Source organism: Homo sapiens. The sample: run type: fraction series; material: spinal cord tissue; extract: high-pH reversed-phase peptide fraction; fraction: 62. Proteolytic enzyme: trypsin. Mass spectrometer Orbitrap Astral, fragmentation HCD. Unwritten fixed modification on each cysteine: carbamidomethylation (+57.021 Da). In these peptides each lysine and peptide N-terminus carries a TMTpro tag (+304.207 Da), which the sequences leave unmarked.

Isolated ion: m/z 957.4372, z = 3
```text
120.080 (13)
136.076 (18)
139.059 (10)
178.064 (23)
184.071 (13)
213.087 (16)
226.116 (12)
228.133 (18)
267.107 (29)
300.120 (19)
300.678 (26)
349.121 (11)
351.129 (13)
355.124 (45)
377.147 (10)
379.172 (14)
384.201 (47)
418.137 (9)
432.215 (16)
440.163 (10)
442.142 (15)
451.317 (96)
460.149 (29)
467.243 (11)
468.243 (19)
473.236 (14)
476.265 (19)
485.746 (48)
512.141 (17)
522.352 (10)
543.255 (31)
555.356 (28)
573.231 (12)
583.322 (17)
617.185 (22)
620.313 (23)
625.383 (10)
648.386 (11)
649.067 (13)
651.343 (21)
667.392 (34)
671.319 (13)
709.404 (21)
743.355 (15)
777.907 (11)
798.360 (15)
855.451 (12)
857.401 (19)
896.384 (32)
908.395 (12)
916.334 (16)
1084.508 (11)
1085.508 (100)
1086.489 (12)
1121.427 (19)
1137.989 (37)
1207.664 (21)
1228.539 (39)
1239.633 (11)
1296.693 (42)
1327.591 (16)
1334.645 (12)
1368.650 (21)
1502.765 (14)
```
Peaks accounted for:
y1: 451.317
y3: 667.392
y8: 1239.633
y8(2+): 620.313
y9: 1368.650
b2: 583.322
b3: 743.355
b4: 857.401
b6: 1085.508
int(PDS): 300.120
int(CQE): 418.137
int(PDSC): 460.149
int(PDSCI): 573.231
imm. F: 120.080
Rank 1: FMCNLDCQEEPDSCISEK, 90%
Modified residues: only the fixed ones; Molecular formula: C106[13C]14H190N26[15N]4O42S4; Calculated mass: 2869.2888 Da; Backbone bonds with an ion: 8 of 17; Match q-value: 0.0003; From protein: Alpha-galactosidase A (GLA, P06280); Observed mass: 2869.290 Da